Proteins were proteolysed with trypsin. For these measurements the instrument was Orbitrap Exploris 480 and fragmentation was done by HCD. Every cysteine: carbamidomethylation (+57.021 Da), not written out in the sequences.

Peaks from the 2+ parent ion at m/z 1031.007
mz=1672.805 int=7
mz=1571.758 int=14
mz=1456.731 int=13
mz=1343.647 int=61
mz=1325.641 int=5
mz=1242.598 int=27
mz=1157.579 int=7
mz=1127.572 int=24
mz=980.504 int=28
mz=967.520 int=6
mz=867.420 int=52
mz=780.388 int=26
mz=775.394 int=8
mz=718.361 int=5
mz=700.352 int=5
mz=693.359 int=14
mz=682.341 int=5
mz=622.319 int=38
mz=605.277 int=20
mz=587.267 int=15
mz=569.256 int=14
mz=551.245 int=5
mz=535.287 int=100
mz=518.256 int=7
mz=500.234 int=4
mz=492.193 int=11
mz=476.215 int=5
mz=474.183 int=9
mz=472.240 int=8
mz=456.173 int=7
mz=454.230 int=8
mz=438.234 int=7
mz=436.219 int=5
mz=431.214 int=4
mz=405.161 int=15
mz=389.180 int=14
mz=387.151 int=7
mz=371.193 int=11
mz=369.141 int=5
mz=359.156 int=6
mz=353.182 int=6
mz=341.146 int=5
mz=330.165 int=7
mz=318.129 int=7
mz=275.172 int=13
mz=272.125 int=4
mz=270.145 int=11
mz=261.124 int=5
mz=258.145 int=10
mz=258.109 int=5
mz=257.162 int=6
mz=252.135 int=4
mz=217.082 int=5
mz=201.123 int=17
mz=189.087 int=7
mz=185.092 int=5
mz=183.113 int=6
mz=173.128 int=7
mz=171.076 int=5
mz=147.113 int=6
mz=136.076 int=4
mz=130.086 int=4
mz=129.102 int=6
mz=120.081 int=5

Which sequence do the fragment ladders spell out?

The precursor at m/z 1031.007, charge 2+, has a neutral mass of 2059.999 Da.

y ions read from the C-terminal end; the starting point is water plus a proton (19.018):
y1 147.113: +128.095 = K
y2 275.172: +128.059 = Q
y3 438.234: +163.062 = Y
y4 535.287: +97.053 = P
y5 622.319: +87.032 = S
y6 693.359: +71.040 = A
y7 780.388: +87.029 = S
y8 867.420: +87.032 = S
y9 980.504: +113.084 = L/I
y10 1127.572: +147.068 = F
y11 1242.598: +115.026 = D
y12 1343.647: +101.049 = T
y13 1456.731: +113.084 = L/I
y14 1571.758: +115.027 = D
y15 1672.805: +101.047 = T
The gap from the last y ion to the whole peptide (MH+) is 388.20, which corresponds to an unresolved gap

Take a proton (1.007) as the start and read the b series from the N-terminus:
b2 201.123: +200.116 = a gap that could be L/I + S, or T + V
b ion 605.277: +404.154 = an unresolved gap
b ion 718.361: +113.084 = L/I

Given the precursor mass, the b ion at 201.123 and the y ion at 1672.805 break bonds that are 188.09 apart: a gap that could be S + T

Partial sequence: {200.116}{188.09}TDLTDFLSSASPYQK. L = Leu or Ile.

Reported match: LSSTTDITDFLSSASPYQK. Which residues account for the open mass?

LS accounts for the 200.116 gap (calc. 200.116).
ST accounts for the 188.09 gap (calc. 188.080).
Peptide mass: 2059.995 Da (calculated).

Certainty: 99%
Ion assignments:
147.113: y1
275.172: y2
438.234: y3
535.287: y4
622.319: y5
693.359: y6
780.388: y7
867.420: y8
980.504: y9
1127.572: y10
1242.598: y11
1343.647: y12
1456.731: y13
1571.758: y14
1672.805: y15
201.123: b2
605.277: b6
718.361: b7
129.102: y1-H2O
130.086: y1-NH3
257.162: y2-H2O
258.145: y2-NH3
518.256: y4-NH3
1325.641: y12-H2O
183.113: b2-H2O
270.145: b3-H2O
371.193: b4-H2O
472.240: b5-H2O
587.267: b6-H2O
700.352: b7-H2O
173.128: a2
171.076: internal ST-H2O
185.092: internal SP
189.087: internal ST
217.082: internal TD
261.124: internal PY
318.129: internal TTD
330.165: internal TDI
389.180: internal PYQ
405.161: internal STTD
431.214: internal TTDI
476.215: internal SPYQ
120.081: immonium F
136.076: immonium Y